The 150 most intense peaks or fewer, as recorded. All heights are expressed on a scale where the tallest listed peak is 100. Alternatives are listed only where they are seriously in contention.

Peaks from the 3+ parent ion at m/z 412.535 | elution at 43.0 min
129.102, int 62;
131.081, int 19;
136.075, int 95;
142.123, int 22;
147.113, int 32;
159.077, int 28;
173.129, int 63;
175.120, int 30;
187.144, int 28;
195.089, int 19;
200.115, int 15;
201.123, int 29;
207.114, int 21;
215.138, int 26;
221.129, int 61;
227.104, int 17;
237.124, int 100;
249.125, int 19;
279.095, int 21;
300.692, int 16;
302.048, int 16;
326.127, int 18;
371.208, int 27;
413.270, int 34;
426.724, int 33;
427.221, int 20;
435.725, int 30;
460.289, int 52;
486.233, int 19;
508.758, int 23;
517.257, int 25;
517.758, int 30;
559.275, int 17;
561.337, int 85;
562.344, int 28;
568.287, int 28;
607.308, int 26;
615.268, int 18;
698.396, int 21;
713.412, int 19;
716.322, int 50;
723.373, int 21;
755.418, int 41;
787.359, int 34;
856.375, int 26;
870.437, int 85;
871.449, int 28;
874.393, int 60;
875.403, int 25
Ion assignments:
129.102  y1-H2O
147.113  y1
187.144  a2
215.138  b2
371.208  y3
486.233  y4
615.268  y5
716.322  y6
787.359  y7
856.375  y8-H2O
874.393  y8
875.403  y8 iso1
Possible identities:
1. LTFSATEDHSK | 99%
Modifications: none | Calculated monoisotopic mass: 1234.5830 Da | Backbone bonds with an ion: 8 of 10 | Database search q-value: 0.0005 | Order not shown by the fragments: L1-T2, H9-S10

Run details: The sample under study is from Mus musculus. Proteins were cut into peptides with trypsin. Run on Orbitrap Exploris 480, fragmented with HCD.